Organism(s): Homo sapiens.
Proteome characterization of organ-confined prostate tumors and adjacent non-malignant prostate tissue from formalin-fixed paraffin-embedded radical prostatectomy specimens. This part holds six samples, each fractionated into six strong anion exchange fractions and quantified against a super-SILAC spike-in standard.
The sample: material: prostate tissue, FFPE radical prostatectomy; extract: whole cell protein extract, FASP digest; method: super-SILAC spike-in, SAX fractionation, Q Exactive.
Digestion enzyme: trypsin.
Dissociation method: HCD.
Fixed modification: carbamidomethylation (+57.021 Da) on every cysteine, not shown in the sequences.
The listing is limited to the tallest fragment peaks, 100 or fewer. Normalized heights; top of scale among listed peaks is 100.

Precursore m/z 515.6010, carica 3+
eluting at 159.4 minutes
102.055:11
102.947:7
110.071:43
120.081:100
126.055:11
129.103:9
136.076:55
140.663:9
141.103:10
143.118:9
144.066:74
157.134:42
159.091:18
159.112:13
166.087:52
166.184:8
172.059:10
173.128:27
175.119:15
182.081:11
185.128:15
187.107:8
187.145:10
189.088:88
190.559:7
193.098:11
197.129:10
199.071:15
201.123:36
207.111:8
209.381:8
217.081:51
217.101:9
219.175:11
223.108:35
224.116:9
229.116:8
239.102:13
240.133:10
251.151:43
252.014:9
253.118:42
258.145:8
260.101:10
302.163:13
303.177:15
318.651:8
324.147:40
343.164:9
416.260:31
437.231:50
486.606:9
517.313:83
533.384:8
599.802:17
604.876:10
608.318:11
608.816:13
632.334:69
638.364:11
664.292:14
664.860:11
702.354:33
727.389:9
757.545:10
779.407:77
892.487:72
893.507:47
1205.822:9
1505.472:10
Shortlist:
1. DTLWHLFN[Deamidated]TLQR [99%]
Modified residues: deamidation on N8; Molecular formula: C71H105N19O20; Theoretical neutral mass: 1543.7783 Da; Precursor error: +1.8 ppm; Bond coverage: 9 of 11; Protein match: Mitochondrial antiviral-signaling protein (MAVS, Q7Z434); Protein positions: 53-64; Organism: Homo sapiens; Residues whose order the peaks leave open: D1-T2, W4-H5
Fragment assignments:
- 110.071: imm. H
- 120.081: imm. F
- 159.091: imm. W
- 175.119: y1
- 189.088: a2
- 199.071: b2-H2O
- 217.081: b2
- 251.151: HL internal
- 303.177: y2
- 324.147: WH internal
- 416.260: y3
- 437.231: LWH internal
- 517.313: y4
- 599.802: y9-NH3²⁺
- 608.318: y9²⁺
- 608.816: y9²⁺ M+1
- 632.334: y5
- 664.860: y10²⁺
- 779.407: y6
- 892.487: y7